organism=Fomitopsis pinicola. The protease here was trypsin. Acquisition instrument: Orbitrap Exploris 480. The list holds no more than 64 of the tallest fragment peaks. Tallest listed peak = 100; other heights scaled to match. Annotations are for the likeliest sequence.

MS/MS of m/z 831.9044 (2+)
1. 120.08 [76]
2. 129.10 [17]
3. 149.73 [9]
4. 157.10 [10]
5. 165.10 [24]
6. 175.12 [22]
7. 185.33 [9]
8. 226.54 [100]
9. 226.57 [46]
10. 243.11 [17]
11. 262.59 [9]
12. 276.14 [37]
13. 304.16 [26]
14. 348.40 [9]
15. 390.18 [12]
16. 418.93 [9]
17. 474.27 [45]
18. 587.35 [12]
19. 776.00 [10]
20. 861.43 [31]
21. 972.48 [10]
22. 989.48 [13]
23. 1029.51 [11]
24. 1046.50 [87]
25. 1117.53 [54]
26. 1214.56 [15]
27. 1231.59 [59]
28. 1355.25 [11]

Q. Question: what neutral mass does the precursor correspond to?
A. Evaluating 2 × (m/z − 1.00728) gives 1661.794 Da.

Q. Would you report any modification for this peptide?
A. Yes. On the peptide: carbamidomethylation on C10.

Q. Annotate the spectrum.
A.
120.08	imm(F)
129.10	a(2)
157.10	b(2)
175.12	y(1)
243.11	internal QN
276.14	internal FQ
304.16	b(3)
390.18	internal FQN
474.27	y(4)
587.35	y(5)
861.43	y(7)
989.48	y(8)
1046.50	y(9)
1117.53	y(10)
1214.56	y(11)-NH3
1231.59	y(11)

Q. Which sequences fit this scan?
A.
1. GVFQNAGQNC[Carbamidomethyl]IGIER | confident

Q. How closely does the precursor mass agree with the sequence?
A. Theoretical m/z = 831.9045, thus error = -0.1 ppm.